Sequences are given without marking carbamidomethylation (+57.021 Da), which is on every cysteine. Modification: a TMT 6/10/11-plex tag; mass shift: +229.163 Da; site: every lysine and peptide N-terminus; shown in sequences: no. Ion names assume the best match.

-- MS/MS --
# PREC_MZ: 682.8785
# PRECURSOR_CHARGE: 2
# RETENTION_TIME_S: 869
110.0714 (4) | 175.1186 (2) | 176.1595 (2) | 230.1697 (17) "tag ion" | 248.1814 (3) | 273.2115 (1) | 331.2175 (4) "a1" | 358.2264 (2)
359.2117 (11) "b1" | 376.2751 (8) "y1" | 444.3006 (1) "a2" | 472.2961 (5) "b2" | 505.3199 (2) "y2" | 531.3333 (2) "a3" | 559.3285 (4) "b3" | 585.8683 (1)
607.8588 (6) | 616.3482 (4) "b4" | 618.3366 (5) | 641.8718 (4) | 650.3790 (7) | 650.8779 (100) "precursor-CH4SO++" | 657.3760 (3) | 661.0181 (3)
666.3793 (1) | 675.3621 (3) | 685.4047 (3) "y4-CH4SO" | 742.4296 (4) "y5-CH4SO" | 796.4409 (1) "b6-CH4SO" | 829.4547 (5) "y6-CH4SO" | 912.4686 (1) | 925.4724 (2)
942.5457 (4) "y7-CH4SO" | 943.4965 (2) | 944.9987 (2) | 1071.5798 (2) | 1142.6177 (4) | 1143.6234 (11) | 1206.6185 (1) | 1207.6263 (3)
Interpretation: ELSGPM(ox)EK
Reliability: very strong, 99%
Modifications: oxidation on M6
Calculated monoisotopic mass: 1363.7423 Da
Precursor error: +0.1 ppm
Bond coverage: 6 of 7
Residues whose order the peaks leave open: P5-M6

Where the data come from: The biological source of the sample is Gallus gallus. Recorded for this sample: strain: specific-pathogen-free chicken; material: bursa of Fabricius; fraction: 8. The digest was prepared with trypsin. Instrument: Q Exactive Plus (fragmentation by HCD).